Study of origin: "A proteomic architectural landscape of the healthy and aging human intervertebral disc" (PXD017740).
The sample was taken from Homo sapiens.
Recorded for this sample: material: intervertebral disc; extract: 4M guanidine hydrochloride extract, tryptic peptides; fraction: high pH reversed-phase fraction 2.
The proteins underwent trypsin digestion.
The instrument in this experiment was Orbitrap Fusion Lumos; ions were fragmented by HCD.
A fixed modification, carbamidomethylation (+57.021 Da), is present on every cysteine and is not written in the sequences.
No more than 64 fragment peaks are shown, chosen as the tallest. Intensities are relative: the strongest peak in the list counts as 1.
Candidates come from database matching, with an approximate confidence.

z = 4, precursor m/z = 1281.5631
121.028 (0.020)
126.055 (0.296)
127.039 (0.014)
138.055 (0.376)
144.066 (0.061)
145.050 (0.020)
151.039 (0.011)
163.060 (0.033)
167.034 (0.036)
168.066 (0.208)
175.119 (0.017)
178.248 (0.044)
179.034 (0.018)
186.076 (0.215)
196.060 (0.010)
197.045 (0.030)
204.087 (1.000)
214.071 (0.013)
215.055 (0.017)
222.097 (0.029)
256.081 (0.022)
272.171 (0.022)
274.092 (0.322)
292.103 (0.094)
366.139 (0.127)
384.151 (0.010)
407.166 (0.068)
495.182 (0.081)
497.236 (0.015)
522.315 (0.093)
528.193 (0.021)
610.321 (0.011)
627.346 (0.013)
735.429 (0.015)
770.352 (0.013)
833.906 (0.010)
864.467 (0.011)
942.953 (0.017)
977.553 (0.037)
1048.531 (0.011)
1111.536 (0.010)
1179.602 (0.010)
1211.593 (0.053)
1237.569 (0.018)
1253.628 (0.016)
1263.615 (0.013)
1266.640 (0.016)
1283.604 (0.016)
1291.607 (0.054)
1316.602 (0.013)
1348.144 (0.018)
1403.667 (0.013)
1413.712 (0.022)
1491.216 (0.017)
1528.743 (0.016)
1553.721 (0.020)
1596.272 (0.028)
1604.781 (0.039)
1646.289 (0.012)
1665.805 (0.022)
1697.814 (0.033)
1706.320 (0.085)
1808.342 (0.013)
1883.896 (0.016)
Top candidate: IN[+1913.6770]GTQICPNDLVAFHDFSSDLENVPHLR selected as M+1 - 90%
Mods: an N-glycan of composition HexNAc4Hex5NeuAc1 on N2 | Molecular formula: C213H333N45O98S | Matched intensity: 75% | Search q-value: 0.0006 | Source protein: Prolargin (PRELP, P51888) | Residues: 326-353 | Neutral mass: 5122.223 Da (M+1 peak)
Fragment ions: oxonium HexNAc fragment (138.06), oxonium HexNAc fragment (144.07), oxonium HexNAc-2H2O (168.07), y1 (175.12), oxonium HexNAc-H2O (186.08), oxonium HexNAc (204.09), oxonium NeuAc-H2O (274.09), oxonium NeuAc (292.10), oxonium HexHexNAc (366.14), b5-NH3 (497.24), y4 (522.32), oxonium Hex2HexNAc (528.19), b6-NH3 (610.32), b6 (627.35), y6 (735.43), b7-NH3 (770.35), y7 (864.47), y8 (977.55), y18^2 (1048.53), y10 (1179.60), y21^2 (1211.59), b22^2 (1237.57), y11 (1266.64), y22^2 (1291.61), y23^2 (1348.14), y24-NH3^2 (1403.67), y12 (1413.71), y26^2 (1491.22), y13 (1528.74), Y0^2 (1604.78), y14 (1665.81), Y1^2 (1706.32), y16 (1883.90)